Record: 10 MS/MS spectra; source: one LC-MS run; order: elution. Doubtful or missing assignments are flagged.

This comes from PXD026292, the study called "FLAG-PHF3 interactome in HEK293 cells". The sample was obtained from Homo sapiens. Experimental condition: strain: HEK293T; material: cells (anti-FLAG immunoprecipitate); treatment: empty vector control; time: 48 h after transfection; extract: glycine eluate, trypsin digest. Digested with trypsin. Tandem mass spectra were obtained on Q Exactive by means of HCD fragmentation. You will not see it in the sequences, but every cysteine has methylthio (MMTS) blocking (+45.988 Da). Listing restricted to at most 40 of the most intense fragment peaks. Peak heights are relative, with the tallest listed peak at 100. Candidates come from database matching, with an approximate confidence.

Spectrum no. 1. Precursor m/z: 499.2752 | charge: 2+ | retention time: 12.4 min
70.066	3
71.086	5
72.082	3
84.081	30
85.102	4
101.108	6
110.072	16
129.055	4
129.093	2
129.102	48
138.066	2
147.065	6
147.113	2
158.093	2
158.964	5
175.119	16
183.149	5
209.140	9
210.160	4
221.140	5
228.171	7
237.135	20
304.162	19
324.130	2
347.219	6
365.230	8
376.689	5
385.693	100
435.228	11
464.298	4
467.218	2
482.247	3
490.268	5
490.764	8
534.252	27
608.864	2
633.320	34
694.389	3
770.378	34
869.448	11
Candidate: KVHVTEER
Conf.: secure
Bonds covered: 6 of 7; Measured neutral mass: 996.536 Da
Assignments: 72.082: imm(V), 84.081: imm(K-NH3), 101.108: a1, 110.072: imm(H), 158.093: y1-NH3, 175.119: y1, 209.140: int. VH-CO, 210.160: b2-H2O, 228.171: b2, 237.135: int. VH, 304.162: y2, 347.219: b3-H2O, 365.230: b3, 376.689: y6-H2O++, 385.693: y6++, 435.228: y7++, 464.298: b4, 490.268: parent-H2O++, 490.764: parent-NH3++, 534.252: y4, 633.320: y5, 694.389: b6, 770.378: y6, 869.448: y7

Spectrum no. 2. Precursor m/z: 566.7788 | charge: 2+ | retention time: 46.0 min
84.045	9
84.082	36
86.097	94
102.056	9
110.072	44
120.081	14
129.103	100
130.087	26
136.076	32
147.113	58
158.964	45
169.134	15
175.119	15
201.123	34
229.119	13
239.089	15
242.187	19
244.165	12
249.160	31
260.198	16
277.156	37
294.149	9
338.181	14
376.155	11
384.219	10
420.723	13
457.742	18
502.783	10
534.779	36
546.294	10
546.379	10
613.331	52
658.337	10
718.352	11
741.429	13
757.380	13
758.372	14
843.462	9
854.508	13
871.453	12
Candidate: DLM[Oxidation]VHNIM[Oxidation]K
Conf.: secure
Bonds covered: 5 of 8; Measured neutral mass: 1131.543 Da
Assignments: 84.082: imm(K-NH3), 86.097: imm(L/I), 110.072: imm(H), 129.103: y1-H2O, 130.087: y1-NH3, 147.113: y1, 201.123: a2, 229.119: b2, 294.149: y2, 376.155: b3, 534.779: parent-CH4SO++, 658.337: y5

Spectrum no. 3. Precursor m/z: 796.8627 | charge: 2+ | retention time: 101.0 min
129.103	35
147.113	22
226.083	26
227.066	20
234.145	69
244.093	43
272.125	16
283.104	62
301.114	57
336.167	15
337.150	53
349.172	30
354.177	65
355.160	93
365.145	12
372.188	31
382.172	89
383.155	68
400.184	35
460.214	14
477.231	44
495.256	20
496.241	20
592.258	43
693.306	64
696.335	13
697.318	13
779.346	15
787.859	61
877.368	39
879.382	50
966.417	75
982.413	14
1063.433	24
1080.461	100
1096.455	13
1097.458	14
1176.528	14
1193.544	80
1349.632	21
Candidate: not identified
Measured neutral mass: 1591.711 Da

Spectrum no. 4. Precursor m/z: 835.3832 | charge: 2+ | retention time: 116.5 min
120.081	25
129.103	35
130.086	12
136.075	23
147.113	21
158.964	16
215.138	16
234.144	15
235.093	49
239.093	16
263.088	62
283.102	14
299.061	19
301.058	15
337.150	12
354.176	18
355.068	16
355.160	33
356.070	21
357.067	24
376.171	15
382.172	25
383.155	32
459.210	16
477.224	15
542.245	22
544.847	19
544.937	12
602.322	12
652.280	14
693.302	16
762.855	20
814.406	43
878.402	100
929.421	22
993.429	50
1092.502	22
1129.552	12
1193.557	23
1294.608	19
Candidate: CILTTVDPDTGVM[Oxidation]SR
Conf.: probable
Bonds covered: 6 of 14; Measured neutral mass: 1668.752 Da
Assignments: 215.138: int. LT, 235.093: a2, 263.088: b2, 376.171: b3, 382.172: y7-H2O++, 459.210: b4-H2O, 477.224: b4, 602.322: y6-CH4SO, 814.406: y8-CH4SO, 878.402: y8, 993.429: y9, 1092.502: y10, 1129.552: y11-CH4SO, 1193.557: y11, 1294.608: y12

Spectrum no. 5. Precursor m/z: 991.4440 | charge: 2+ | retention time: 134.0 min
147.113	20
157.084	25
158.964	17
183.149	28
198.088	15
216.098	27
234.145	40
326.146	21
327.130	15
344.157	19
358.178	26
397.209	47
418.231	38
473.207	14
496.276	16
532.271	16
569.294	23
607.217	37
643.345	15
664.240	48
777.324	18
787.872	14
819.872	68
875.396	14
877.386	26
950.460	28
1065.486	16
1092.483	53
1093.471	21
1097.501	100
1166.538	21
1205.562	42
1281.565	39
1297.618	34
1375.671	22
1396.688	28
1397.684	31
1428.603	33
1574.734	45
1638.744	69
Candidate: [Gln->pyro-Glu]-QFSNM[Oxidation]GLLSQTEDNPSSK
Conf.: secure
Bonds covered: 9 of 17; Measured neutral mass: 1980.873 Da
Assignments: 147.113: y1, 234.145: y2, 327.130: int. DNP, 418.231: y4, 532.271: y5, 607.217: b5, 664.240: b6, 777.324: b7, 877.386: y8, 1092.483: y10, 1205.562: y11, 1375.671: y13

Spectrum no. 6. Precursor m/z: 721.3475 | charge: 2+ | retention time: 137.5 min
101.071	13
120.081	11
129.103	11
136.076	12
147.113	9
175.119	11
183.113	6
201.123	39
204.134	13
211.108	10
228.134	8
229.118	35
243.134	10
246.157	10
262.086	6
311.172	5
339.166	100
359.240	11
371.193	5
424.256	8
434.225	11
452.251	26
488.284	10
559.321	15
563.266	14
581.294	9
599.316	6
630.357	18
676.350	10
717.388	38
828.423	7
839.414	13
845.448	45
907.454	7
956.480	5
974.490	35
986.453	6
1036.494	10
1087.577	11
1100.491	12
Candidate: DLLNM[Oxidation]YIETEGK
Conf.: secure
Bonds covered: 9 of 11; Measured neutral mass: 1440.680 Da
Assignments: 129.103: y1-H2O, 136.076: imm(Y), 147.113: y1, 201.123: a2, 204.134: y2, 211.108: b2-H2O, 229.118: b2, 434.225: y4, 563.266: y5, 676.350: y6, 839.414: y7, 986.453: y8, 1036.494: y9-CH4SO, 1100.491: y9

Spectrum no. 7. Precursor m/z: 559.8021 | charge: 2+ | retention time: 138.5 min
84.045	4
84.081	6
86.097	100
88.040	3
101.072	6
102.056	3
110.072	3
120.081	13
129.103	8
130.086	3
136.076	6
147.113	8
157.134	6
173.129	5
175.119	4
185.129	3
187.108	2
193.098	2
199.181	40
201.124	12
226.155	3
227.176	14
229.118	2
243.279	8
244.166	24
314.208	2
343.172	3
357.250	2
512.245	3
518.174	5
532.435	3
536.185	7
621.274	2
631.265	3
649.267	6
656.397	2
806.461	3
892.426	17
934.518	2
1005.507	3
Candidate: ILSCGELIPK
Conf.: secure
Bonds covered: 8 of 9; Measured neutral mass: 1117.590 Da
Assignments: 84.045: imm(E-H2O), 84.081: imm(K-NH3), 86.097: imm(L/I), 102.056: imm(E), 129.103: y1-H2O, 130.086: y1-NH3, 147.113: y1, 173.129: int. LS-CO, 199.181: a2, 201.124: int. LS, 226.155: y2-H2O, 227.176: b2, 244.166: y2, 314.208: b3, 357.250: y3, 621.274: a6, 649.267: b6, 656.397: y6, 892.426: y8, 1005.507: y9

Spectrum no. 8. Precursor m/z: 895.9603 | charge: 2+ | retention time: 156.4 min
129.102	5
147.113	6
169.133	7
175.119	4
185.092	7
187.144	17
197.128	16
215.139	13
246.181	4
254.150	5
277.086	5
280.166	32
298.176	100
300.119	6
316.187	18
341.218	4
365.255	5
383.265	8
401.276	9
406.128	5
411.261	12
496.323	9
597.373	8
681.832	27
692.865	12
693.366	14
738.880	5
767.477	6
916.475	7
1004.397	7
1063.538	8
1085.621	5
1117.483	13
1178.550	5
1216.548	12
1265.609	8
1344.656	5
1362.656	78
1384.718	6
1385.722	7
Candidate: LTTLPSDFCGLTHLVK
Conf.: secure
Bonds covered: 11 of 15; Measured neutral mass: 1789.906 Da
Assignments: 129.102: y1-H2O, 147.113: y1, 185.092: int. PS, 187.144: a2, 197.128: b2-H2O, 215.139: b2, 246.181: y2, 298.176: b3-H2O, 300.119: int. PSD, 316.187: b3, 411.261: b4-H2O, 496.323: y4, 597.373: y5, 681.832: y12++, 767.477: y7, 916.475: y8, 1063.538: y9, 1265.609: y11, 1344.656: y12-H2O, 1362.656: y12

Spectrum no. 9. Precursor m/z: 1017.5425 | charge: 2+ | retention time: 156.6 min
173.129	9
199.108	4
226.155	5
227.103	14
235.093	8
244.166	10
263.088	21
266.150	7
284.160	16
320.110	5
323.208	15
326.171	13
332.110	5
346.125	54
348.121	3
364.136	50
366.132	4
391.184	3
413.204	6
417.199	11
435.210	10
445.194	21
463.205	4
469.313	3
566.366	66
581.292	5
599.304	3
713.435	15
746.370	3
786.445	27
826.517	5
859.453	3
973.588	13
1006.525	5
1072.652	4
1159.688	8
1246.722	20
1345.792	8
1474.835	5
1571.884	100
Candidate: not identified
Measured neutral mass: 2033.070 Da

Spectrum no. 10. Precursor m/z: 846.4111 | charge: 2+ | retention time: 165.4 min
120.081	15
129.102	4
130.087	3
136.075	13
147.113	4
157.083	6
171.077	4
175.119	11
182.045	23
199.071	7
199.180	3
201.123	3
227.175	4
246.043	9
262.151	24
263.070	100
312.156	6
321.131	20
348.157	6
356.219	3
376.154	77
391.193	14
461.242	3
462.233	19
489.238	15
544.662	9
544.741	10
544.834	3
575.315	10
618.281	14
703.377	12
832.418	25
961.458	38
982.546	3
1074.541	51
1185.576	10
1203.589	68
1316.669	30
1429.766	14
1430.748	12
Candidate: DM[Oxidation]LLELEEQLAESR
Conf.: secure
Bonds covered: 12 of 13; Measured neutral mass: 1690.808 Da
Assignments: 175.119: y1, 199.071: b2-CH4SO, 199.180: int. LL-CO, 227.175: int. LL, 262.151: y2, 263.070: b2, 312.156: b3-CH4SO, 348.157: a3, 356.219: int. LLE, 376.154: b3, 391.193: y3, 461.242: a4, 462.233: y4, 489.238: b4, 575.315: y5, 618.281: b5, 703.377: y6, 832.418: y7, 961.458: y8, 1074.541: y9, 1185.576: y10-H2O, 1203.589: y10, 1316.669: y11, 1429.766: y12